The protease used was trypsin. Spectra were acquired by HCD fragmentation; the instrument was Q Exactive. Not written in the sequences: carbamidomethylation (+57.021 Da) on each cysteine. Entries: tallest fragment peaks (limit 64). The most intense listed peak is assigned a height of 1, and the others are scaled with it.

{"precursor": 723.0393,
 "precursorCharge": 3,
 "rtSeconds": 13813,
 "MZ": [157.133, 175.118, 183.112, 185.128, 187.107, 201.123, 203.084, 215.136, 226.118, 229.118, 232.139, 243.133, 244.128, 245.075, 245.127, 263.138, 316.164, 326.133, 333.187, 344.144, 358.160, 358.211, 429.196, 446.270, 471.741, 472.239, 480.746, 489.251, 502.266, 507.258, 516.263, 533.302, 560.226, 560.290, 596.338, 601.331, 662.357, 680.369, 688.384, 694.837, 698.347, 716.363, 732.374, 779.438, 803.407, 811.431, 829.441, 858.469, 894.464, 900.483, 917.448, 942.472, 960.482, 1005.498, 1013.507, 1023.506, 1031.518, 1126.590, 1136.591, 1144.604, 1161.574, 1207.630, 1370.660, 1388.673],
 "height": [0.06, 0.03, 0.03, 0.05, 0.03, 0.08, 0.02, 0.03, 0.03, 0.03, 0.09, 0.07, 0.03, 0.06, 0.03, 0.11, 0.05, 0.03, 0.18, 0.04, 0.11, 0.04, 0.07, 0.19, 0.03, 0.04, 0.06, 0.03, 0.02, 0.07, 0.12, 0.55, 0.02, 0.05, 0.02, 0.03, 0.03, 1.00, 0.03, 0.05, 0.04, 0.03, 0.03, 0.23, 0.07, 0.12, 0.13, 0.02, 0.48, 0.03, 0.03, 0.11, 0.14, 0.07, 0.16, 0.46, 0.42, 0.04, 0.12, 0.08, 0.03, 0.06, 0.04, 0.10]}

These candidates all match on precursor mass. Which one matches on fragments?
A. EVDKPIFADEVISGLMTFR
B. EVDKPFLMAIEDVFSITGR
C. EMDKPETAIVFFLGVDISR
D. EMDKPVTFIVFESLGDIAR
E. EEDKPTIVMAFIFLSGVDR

B. Count the b and y ions that match: 6 for A, 23 for B, 1 for C, 1 for D and 1 for E.

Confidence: very strong
Matched peaks: 175.118 -> y1 +R, 232.139 -> y2 +G, 333.187 -> y3 +T, 446.270 -> y4 +I, 533.302 -> y5 +S, 680.369 -> y6 +F, 779.438 -> y7 +V, 894.464 -> y8 +D, 1023.506 -> y9 +E, 1136.591 -> y10 +I, 1207.630 -> y11 +A, 229.118 -> b2 +EV, 344.144 -> b3 +D, 472.239 -> b4 +K, 716.363 -> b6 +PF, 829.441 -> b7 +L, 960.482 -> b8 +M, 480.746 -> b8++, 1031.518 -> b9 +A, 516.263 -> b9++, 1144.604 -> b10 +I, 1388.673 -> b12 +ED, 694.837 -> b12++, 316.164 -> y3-NH3, 662.357 -> y6-H2O, 1005.498 -> y9-H2O, 560.290 -> y10-NH3++, 326.133 -> b3-H2O, 698.347 -> b6-H2O, 811.431 -> b7-H2O, 942.472 -> b8-H2O, 471.741 -> b8-H2O++, 1013.507 -> b9-H2O, 507.258 -> b9-H2O++, 1126.590 -> b10-H2O, 1370.660 -> b12-H2O, 201.123 -> a2, 157.133 -> internal-AI-CO, 185.128 -> internal-AI, 203.084 -> internal-MA, 215.136 -> internal-IT, 243.133 -> internal-IE, 244.128 -> internal-DK, 245.075 -> internal-ED, 245.127 -> internal-PF, 358.160 -> internal-IED, 358.211 -> internal-PFL, 429.196 -> internal-AIED, 489.251 -> internal-PFLM